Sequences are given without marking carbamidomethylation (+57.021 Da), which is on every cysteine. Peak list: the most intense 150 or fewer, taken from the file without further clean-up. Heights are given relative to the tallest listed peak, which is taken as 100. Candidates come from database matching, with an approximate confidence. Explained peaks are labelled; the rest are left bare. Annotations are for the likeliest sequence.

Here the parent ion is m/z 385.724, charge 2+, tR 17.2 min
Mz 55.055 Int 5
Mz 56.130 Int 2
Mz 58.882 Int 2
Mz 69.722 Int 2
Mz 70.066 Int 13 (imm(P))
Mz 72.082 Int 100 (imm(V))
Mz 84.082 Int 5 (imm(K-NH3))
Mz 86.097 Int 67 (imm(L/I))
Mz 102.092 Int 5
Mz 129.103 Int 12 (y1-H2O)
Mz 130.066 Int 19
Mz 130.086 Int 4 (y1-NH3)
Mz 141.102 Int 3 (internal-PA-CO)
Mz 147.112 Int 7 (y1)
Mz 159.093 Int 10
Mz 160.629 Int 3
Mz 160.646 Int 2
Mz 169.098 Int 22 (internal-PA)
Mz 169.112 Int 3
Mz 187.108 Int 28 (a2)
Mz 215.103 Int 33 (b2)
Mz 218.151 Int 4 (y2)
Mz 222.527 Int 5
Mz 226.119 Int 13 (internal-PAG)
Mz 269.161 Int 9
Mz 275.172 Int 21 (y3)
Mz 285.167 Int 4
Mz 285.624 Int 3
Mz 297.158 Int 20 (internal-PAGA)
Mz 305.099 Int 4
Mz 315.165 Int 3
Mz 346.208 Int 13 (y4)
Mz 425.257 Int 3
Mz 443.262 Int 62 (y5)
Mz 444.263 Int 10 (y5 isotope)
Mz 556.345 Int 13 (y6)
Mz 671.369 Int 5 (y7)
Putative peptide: VDLPAGAK
Conf.: 99%
PTMs: none
Formula: C34H59N9O11
Monoisotopic mass: 769.4334 Da
Matched intensity: 84%
From protein: Uncharacterized protein (SMACR_09109, A0A8S8ZIB2)
Position in protein: 186-193
Protein's organism: Sordaria macrospora
Measured neutral mass: 769.433 Da
Residues the ladder does not order: none

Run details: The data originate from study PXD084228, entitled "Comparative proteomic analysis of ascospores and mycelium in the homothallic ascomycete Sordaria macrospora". Species of origin: Sordaria macrospora. Experimental condition: genotype: wild type; medium: SWG medium. Cleavage enzyme: trypsin. Setup: Q Exactive HF, HCD.